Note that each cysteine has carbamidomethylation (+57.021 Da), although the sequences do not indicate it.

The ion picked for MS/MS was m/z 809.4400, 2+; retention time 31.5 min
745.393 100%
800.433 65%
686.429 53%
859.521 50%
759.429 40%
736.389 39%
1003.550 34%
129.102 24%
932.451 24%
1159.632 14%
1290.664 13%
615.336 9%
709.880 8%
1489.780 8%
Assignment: KAGAMGVTTDGRPTKK
Confidence: 0.90
Alternatives: none found
Formula: C67H120N22O22S
Theoretical neutral mass: 1616.8668 Da
Share of listed intensity explained: 81%
Bond coverage: 7 of 15
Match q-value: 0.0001
Source protein: Heat shock protein 15 (hslR, Q88R83)
Protein positions: 105-120
Organism: Pseudomonas putida
Observed mass: 1616.865 Da
Peak labels: 745.393: y15(2+); 800.433: p-H2O(2+); 686.429: y6; 736.389: b15(2+); 1003.550: y9; 129.102: y1-H2O; 932.451: b10; 1159.632: y11; 1290.664: y12; 615.336: b7; 709.880: y14(2+); 1489.780: y15

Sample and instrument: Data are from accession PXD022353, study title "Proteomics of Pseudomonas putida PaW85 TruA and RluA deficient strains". Taxon: Pseudomonas putida KT2440. Conditions of this sample: strain: PaW85 (KT2440 isogenic); material: whole cells; genotype: truA deletion; medium: M9 glucose + casamino acids; time: mid-log phase. Digest: trypsin. MS/MS acquired on LTQ Orbitrap XL.